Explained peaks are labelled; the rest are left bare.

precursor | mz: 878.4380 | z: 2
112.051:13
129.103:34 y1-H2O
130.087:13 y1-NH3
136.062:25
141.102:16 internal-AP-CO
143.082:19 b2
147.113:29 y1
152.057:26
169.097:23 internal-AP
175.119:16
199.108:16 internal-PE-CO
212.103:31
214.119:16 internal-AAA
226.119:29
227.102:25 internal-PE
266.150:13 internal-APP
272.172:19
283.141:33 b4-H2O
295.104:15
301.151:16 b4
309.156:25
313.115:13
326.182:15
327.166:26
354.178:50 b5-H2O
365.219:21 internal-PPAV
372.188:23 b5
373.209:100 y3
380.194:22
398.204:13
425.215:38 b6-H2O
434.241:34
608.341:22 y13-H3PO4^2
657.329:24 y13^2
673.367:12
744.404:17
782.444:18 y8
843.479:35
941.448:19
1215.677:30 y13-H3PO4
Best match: AAGTAAPPAVS[Phospho]PAAAVPEK - high
Modified residues: phosphorylation on S11
Precursor error: +0.6 ppm
Cleavages seen: 7 of 18
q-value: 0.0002
Source protein: PH domain-containing protein (NCU03886, Q7RZE1)
Stretches of unproven order: G3-T4, P7-S11, P12-V16, P17-E18

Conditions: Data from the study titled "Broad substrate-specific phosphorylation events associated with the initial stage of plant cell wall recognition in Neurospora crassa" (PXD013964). Sample origin: Neurospora crassa. Proteolysis was carried out with trypsin. The measurements were made on Q Exactive.